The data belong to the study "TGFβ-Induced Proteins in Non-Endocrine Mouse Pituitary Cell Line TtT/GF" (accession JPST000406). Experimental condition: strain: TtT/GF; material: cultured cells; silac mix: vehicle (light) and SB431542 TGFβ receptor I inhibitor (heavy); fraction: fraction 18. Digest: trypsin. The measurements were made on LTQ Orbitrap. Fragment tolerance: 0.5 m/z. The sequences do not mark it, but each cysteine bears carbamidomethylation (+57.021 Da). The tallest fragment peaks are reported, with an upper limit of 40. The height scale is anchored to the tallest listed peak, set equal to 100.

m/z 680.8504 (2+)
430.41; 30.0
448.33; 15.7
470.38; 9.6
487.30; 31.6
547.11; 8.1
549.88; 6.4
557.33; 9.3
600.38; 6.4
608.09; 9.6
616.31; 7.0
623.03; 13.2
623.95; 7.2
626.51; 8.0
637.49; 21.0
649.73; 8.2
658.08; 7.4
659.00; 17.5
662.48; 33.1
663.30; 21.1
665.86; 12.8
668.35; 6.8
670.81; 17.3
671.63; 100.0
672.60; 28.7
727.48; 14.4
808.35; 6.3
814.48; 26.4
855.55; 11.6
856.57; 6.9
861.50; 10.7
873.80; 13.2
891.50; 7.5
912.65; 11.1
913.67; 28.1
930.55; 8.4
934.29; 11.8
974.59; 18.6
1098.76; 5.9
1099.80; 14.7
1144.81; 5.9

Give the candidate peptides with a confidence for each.
NFWVSGLSSTTR(+6.02) [secure]

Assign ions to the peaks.
b3-H2O = 430.41, b3 = 448.33, y4 = 470.38, y5 = 557.33, b5-H2O = 616.31, precursor-H2O++ = 671.63, y7 = 727.48, y8 = 814.48, b8 = 891.50, y9 = 913.67, y10 = 1099.80

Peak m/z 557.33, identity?
Ion y5 is the peak at m/z 557.33: the last 5 residues (SSTTR), charge 1+.